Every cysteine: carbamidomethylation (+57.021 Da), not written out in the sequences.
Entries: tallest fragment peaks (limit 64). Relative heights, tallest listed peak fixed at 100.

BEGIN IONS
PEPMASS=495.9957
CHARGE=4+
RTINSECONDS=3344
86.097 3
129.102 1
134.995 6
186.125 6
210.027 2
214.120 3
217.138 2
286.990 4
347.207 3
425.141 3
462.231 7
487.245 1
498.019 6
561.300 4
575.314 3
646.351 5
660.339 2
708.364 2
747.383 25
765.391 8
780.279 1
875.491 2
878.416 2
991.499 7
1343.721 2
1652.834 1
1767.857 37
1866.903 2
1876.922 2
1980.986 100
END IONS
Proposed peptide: NVDGHDPEEIKTAIDTAR
How sure: secure, 99%
Modified residues: none; Elemental formula: C82H133N25O32; Intensity explained: 30%; Bond coverage: 9 of 17; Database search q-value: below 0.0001; Order not fixed by the main ion series: G4-D6, P7-I10, K11-T12, T16-R18
What each peak is:
ion	m/z
Imm-L/I	86.097
a2	186.125
b2	214.120
y3	347.207
DGHD internal	425.141
y4	462.231
y5	575.314
y6	646.351
y8	875.491
y12	1343.721
y15	1652.834
y16	1767.857
y17	1866.903

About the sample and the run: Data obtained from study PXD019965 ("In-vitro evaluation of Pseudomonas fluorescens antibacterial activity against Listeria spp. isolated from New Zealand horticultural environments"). The origin of the sample is Pseudomonas fluorescens. Sample details: material: cells; medium: BHI broth; time: 24 h growth; extract: whole-cell lysate, tryptic digest. Digestion enzyme: trypsin. Instrument of acquisition: TripleTOF 6600.